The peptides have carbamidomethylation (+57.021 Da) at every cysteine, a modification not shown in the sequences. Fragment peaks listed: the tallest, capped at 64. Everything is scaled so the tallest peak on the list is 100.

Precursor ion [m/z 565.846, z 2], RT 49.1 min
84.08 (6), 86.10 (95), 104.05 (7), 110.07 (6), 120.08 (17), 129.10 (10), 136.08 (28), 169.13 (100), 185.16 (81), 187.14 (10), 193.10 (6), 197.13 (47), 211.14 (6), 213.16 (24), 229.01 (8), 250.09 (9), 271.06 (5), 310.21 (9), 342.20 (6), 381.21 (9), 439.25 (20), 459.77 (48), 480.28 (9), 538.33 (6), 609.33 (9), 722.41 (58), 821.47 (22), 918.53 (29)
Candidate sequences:
#1 VLPVIEVYAK (99%)
Intensity explained: 90%; Bonds covered: 6 of 9; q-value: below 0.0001; Precursor neutral mass: 1129.677 Da; Order not shown by the fragments: V1-L2, Y8-K10
Peaks accounted for: 381.21 = y3, 480.28 = y4, 609.33 = y5, 722.41 = y6, 821.47 = y7, 918.53 = y8, 459.77 = y8^2, 213.16 = b2, 310.21 = b3, 129.10 = y1-H2O, 185.16 = a2, 169.13 = int PV-CO, 197.13 = int PV, 211.14 = int LP, 342.20 = int VIE, 439.25 = int PVIE, 538.33 = int PVIEV, 84.08 = K-NH3 immonium, 86.10 = L/I immonium, 136.08 = Y immonium

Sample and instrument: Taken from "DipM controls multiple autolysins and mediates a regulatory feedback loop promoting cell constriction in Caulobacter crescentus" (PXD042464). The sample originates from Caulobacter vibrioides. Sample conditions: strain: NA1000 derivative; material: cells; extract: anti-FLAG co-immunoprecipitation after formaldehyde crosslinking. Digestion of the proteins employed trypsin. Fragmentation was carried out by HCD, with Q Exactive Plus as the instrument.